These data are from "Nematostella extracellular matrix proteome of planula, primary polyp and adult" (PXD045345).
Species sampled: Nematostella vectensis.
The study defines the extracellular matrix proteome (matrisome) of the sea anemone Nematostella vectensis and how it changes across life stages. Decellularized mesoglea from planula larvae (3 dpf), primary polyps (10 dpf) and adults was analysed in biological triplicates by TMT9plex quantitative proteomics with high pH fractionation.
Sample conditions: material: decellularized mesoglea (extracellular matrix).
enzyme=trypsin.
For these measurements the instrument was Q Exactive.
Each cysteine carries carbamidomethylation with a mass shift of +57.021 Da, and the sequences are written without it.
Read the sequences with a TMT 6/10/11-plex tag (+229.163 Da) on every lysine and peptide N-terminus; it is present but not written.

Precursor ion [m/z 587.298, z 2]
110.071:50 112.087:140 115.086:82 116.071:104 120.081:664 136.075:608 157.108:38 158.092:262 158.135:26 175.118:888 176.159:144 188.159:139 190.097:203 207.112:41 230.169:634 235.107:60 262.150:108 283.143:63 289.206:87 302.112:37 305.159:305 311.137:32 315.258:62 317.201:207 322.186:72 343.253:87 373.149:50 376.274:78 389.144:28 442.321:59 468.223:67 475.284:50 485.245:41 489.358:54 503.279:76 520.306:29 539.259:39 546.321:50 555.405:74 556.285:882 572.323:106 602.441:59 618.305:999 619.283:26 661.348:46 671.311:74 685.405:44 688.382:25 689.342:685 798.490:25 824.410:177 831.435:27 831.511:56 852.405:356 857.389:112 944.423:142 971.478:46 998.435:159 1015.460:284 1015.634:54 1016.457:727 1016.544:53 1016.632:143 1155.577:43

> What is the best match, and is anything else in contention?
{"SWDAYFR": 0.99}

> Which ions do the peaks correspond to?
175.118,y1
322.186,y2
485.245,y3
556.285,y4
671.311,y5
857.389,y6
317.201,b1
503.279,b2
618.305,b3
689.342,b4
852.405,b5
157.108,y1-H2O
158.092,y1-NH3
305.159,y2-NH3
468.223,y3-NH3
539.259,y4-NH3
289.206,a1
475.284,a2
661.348,a4
824.410,a5
207.112,int(AY-CO)
235.107,int(AY)
283.143,int(YF-CO)
302.112,int(WD)
311.137,int(YF)
373.149,int(WDA)
112.087,imm(R-NH3)
120.081,imm(F)
136.075,imm(Y)
230.169,whole tag